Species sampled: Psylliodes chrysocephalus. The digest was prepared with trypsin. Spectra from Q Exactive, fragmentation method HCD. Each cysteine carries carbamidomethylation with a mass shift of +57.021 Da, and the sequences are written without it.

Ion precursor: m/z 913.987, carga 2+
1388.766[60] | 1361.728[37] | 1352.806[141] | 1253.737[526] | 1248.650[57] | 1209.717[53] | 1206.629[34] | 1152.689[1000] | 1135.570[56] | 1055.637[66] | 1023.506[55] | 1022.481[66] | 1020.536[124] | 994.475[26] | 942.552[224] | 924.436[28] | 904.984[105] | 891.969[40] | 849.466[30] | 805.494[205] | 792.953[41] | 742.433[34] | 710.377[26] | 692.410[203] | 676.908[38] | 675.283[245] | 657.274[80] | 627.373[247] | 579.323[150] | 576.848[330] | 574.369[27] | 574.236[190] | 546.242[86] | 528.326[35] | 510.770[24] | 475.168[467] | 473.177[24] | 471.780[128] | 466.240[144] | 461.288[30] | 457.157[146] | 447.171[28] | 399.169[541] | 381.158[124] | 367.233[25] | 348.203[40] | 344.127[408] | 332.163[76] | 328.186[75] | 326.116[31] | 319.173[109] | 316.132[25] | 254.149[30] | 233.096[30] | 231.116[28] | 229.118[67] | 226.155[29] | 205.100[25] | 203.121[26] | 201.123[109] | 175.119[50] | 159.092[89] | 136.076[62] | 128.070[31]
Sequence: [Gln->pyro-Glu]-QMTMVTPLHLLLFGSR, probability 99%
Modified residues: cyclisation to pyroglutamate on the N-terminus | Monoisotopic mass: 1825.9583 Da | Cleavages seen: 13 of 15 | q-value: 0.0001 | Protein match: RNA helicase (PSYICH_LOCUS7741, A0A9P0CNC9) | Protein positions: 1060-1075 | Protein's organism: Psylliodes chrysocephalus | Observed mass: 1825.959 Da
Fragment ions:
ion	m/z
y10	1152.689
y11	1253.737
b4	475.168
b3	344.127
y10++	576.848
y11++	627.373
b6	675.283
y8	942.552
y7	805.494
y6	692.410
b5	574.236
y5	579.323
b4-H2O	457.157
y4	466.240
y12	1352.806
y8++	471.780
VT internal	201.123
y3	319.173
precursor-H2O++	904.984
a5	546.242
b6-H2O	657.274
TMV internal	332.163
y9	1055.637
b9	1022.481
b11	1248.650
b10	1135.570
y1	175.119
y14++	792.953
PLH internal	348.203
y12++	676.908
b12	1361.728
y9++	528.326
y13++	742.433
b3-H2O	326.116
y15-H2O++	849.466
MT internal	233.096
PLHL internal	461.288
MV internal	231.116
a4	447.171
PLHLL internal	574.369
MV-CO internal	203.121
a3	316.132
MT-CO internal	205.100